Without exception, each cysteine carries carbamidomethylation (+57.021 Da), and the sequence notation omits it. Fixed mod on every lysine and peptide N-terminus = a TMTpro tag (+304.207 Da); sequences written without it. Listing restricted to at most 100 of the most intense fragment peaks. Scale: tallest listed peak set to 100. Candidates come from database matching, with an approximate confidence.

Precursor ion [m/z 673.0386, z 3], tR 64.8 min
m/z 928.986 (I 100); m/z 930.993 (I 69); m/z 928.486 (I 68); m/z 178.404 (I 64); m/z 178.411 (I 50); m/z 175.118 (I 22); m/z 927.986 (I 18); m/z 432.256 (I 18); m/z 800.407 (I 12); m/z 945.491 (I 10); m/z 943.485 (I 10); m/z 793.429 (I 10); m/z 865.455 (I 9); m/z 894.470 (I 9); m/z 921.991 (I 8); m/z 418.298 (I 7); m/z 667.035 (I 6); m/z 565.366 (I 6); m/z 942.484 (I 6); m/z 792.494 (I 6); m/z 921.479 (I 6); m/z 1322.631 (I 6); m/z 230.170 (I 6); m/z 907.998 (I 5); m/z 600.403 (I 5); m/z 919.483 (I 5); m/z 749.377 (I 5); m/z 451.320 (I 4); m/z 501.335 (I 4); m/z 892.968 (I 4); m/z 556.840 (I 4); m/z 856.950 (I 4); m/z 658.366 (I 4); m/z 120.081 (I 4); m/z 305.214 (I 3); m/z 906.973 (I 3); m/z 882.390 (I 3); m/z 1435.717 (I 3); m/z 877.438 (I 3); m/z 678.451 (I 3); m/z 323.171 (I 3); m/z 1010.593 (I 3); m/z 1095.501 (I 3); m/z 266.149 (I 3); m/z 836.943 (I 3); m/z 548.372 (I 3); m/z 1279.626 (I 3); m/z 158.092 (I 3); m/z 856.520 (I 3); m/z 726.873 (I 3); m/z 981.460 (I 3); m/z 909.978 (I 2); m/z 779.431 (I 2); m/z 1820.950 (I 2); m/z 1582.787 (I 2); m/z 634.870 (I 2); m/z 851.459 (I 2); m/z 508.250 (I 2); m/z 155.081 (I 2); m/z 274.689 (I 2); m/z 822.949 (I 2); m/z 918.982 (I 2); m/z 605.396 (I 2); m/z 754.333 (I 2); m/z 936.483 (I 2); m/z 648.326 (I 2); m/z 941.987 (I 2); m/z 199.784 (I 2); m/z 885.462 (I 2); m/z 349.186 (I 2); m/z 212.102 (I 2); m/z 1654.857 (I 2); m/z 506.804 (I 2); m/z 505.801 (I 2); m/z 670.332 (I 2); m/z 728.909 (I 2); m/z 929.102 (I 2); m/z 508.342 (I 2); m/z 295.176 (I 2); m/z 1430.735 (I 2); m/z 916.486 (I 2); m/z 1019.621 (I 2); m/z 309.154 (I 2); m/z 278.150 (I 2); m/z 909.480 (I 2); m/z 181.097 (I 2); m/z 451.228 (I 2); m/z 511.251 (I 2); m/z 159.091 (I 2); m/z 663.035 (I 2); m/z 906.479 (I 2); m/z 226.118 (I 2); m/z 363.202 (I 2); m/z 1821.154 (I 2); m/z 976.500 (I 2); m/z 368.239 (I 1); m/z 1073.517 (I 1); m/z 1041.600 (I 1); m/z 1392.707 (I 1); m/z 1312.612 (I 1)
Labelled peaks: none made
Candidates: unassigned
Measured neutral mass: 2016.094 Da

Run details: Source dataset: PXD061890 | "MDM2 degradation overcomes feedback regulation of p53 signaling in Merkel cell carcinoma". The analysed material came from Homo sapiens. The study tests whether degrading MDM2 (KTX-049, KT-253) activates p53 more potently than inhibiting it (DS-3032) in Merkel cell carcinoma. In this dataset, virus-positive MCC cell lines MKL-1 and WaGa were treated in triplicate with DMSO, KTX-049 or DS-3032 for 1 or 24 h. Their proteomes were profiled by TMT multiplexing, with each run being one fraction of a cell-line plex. Digest: trypsin. Which instrument and fragmentation? Orbitrap Fusion Lumos and HCD.